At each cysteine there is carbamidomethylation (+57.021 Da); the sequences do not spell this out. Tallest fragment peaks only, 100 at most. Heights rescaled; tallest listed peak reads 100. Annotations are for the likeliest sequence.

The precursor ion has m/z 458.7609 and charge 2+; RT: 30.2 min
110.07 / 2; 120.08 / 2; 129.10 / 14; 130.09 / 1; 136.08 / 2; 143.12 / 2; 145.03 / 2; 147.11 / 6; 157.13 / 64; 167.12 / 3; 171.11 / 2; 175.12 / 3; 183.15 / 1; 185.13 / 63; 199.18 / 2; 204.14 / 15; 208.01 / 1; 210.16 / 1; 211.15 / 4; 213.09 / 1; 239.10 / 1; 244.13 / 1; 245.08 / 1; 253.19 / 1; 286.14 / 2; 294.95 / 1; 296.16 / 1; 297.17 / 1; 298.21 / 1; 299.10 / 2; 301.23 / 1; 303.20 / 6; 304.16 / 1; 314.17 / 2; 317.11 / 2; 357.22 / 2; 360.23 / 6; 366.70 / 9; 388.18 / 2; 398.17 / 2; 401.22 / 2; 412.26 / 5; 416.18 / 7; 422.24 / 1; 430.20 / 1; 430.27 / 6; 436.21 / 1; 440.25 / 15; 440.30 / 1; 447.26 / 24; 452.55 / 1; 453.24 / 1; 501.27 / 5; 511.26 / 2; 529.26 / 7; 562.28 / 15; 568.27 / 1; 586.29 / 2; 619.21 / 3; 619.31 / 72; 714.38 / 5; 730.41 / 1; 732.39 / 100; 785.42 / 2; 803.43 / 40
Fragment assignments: y1 +K = 147.11, y2 +G = 204.14, y3 +V = 303.20, y4 +G = 360.23, y5 +S = 447.26, y6 +D = 562.28, y7 +G = 619.31, y8 +L = 732.39, y8^2 = 366.70, y9 +A = 803.43, b2 +LA = 185.13, b3 +L = 298.21, y1-H2O = 129.10, y1-NH3 = 130.09, y8-H2O = 714.38, y9-H2O = 785.42, b2-H2O = 167.12, a2 = 157.13, internal LG-CO = 143.12, internal LG = 171.11, internal SGV = 244.13, internal LGD = 286.14, internal GDSG = 317.11
Best match: LALGDSGVGK
Probability: 0.99
PTMs: none; Chemical formula: C39H69N11O14; Precursor error: +5.1 ppm; Bonds covered: 9 of 9; Observed mass: 915.507 Da; Order not shown by the fragments: none

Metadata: Organism(s): Homo sapiens. Fragmentation: HCD.